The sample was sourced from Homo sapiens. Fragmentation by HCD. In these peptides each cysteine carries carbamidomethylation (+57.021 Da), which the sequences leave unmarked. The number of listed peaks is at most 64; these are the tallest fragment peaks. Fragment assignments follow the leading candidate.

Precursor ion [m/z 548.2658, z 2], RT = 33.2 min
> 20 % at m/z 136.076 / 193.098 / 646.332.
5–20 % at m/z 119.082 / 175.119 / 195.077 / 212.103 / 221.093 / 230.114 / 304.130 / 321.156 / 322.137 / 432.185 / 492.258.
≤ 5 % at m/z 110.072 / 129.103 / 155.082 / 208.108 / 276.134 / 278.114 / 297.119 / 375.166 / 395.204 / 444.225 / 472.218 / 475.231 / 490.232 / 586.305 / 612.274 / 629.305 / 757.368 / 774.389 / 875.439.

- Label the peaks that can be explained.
  136.076 Imm-Y | 155.082 PG internal | 175.119 y1 | 193.098 a2 | 212.103 GPG internal | 221.093 b2 | 230.114 TQ internal | 304.130 b3-H2O | 321.156 y2-NH3 | 322.137 b3 | 375.166 GPGY internal | 395.204 y3 | 432.185 b4-H2O | 472.218 PGPGY internal | 475.231 y4-NH3 | 490.232 YTQP internal | 492.258 y4 | 629.305 y6-NH3 | 646.332 y6 | 757.368 y7-NH3 | 774.389 y7 | 875.439 y8

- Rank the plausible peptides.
  GYTQPGPGYR 99%

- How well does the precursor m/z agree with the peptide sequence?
  The expected m/z is 548.2645, making the error +2.3 ppm.

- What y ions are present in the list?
  y1, y3, y4, y6, y7 and y8.

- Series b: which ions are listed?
  b2 and b3.